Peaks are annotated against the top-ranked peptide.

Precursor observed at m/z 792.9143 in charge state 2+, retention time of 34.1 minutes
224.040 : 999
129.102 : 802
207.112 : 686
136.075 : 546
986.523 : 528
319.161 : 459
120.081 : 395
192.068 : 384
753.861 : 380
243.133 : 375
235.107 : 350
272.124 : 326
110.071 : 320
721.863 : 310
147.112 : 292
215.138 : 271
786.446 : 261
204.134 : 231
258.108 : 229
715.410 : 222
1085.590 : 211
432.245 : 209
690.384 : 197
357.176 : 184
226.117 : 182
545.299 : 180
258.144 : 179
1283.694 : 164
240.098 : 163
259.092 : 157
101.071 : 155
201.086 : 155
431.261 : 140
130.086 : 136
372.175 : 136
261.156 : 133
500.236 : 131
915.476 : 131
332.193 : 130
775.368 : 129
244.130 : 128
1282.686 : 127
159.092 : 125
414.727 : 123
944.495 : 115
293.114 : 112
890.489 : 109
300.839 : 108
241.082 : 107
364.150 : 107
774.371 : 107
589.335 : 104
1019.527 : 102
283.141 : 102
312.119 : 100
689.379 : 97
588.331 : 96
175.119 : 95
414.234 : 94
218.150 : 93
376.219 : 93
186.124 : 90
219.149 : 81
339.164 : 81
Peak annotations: 147.112 [y1]; 261.156 [y2]; 431.261 [y4]; 545.299 [y5]; 715.410 [y7]; 786.446 [y8]; 915.476 [y9]; 986.523 [y10]; 1085.590 [y11]; 243.133 [b2]; 372.175 [b3]; 500.236 [b4]; 129.102 [y1-H2O]; 130.086 [y1-NH3]; 244.130 [y2-NH3]; 414.234 [y4-NH3]; 215.138 [a2]; 240.098 [int EAG-H2O]; 258.108 [int EAG]; 272.124 [int AEA]; 339.164 [int EQV-H2O]; 357.176 [int EQV]; 101.071 [Q immonium]
Leading candidate: LEEQVAEAGINGLNK - almost certain, 99%
Modifications: none
Elemental formula: C67H113N19O25
Calculated monoisotopic mass: 1583.8155 Da
Precursor mass error: -0.9 ppm
Matched intensity: 38%
Backbone bonds with an ion: 11 of 14
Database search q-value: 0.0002
Precursor neutral mass: 1583.814 Da

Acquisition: The digestion used trypsin. Acquired on Q Exactive HF.